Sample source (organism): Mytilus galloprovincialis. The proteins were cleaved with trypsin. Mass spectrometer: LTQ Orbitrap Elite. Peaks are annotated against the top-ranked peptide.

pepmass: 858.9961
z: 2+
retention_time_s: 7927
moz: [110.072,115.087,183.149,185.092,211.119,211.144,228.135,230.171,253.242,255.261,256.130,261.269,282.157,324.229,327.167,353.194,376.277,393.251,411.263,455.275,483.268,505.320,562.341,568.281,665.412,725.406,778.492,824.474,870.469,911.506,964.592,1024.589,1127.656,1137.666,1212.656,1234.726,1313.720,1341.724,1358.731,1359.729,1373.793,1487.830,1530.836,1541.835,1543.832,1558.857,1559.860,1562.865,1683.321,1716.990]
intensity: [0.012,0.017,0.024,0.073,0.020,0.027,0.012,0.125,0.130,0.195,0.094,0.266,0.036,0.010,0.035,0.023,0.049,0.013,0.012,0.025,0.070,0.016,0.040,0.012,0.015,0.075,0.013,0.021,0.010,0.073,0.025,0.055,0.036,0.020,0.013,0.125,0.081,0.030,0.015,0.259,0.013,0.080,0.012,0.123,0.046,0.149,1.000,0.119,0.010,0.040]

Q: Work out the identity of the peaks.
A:
185.092 b2
228.135 a3
230.171 whole tag
256.130 b3
324.229 int(PLI)
327.167 b4
376.277 y1
411.263 int(PLIS)
455.275 a5
483.268 b5
505.320 y2
562.341 y3
725.406 y4
824.474 y5
911.506 y6
1024.589 y7
1137.666 y8
1234.726 y9
1313.720 a13
1341.724 b13
1373.793 y10-NH3
1716.990 prec

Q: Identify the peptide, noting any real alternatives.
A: (+42.01)-AAAARPLISVYGEK(+229.16)
Conf.: confident

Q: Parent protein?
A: Large subunit ribosomal protein L4e (MGAL_10B017633, A0A8B6BT14), residues 369 to 382 (shared; other genes: 1).

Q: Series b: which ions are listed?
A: b2, b3, b4, b5 and b13.

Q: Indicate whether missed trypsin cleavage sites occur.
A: None present.